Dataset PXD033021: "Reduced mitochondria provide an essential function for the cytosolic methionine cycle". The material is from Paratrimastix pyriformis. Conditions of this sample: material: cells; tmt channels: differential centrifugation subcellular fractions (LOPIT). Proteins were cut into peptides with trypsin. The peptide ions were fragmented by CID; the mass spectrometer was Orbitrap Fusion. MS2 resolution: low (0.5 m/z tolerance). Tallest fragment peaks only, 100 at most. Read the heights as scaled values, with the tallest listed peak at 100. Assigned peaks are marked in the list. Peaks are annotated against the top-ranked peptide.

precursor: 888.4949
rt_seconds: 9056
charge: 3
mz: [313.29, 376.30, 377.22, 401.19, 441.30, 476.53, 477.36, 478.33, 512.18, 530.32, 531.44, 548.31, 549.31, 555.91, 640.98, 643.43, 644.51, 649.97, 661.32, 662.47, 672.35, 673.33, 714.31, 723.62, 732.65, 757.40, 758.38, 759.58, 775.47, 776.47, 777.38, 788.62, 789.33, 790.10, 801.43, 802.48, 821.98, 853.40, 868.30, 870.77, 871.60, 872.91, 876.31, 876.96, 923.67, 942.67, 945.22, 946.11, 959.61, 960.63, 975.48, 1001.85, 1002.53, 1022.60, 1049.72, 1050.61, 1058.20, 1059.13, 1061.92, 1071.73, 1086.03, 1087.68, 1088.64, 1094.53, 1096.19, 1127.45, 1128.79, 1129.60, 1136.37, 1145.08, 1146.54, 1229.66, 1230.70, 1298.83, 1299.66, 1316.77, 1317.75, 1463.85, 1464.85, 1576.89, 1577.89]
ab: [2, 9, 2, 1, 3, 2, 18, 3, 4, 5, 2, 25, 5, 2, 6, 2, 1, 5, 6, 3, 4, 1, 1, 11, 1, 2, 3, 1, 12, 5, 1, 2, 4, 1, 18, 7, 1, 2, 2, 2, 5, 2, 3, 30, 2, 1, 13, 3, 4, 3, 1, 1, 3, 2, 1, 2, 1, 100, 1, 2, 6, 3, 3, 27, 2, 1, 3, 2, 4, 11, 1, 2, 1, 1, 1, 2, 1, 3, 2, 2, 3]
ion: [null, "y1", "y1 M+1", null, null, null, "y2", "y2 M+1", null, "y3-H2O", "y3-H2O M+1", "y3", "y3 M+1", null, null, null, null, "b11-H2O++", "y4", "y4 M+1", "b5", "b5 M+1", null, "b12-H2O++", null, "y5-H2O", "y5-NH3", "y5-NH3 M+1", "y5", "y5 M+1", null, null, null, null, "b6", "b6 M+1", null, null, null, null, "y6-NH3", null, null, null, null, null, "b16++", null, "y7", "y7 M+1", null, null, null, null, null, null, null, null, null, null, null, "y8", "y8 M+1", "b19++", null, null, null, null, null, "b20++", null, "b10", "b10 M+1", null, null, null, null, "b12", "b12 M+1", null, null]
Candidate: (+229.16)-GNTGLEPTQ(+0.98)TSFLQALNIATK(+229.16)
Posterior probability: 0.85
Also possible: (+229.16)-GN(+0.98)TGLEPTQTSFLQALNIATK(+229.16) (prob. 0.05)
Mods: a TMT 6/10/11-plex tag on the N-terminus, deamidation on Q9 and a TMT 6/10/11-plex tag on K21 | Molecular formula: C112[13C]8H197N27[15N]2O38 | Calculated monoisotopic mass: 2662.4583 Da | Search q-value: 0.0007 | Protein match: 60S acidic ribosomal protein P0 (PAPYR_723, A0ABQ8UW67) | Position in protein: 129-149 | Species: Paratrimastix pyriformis | Neutral mass: 2662.463 Da | Order not fixed by the main ion series: G1-L5, P7-T10, S11-F12, A15-L16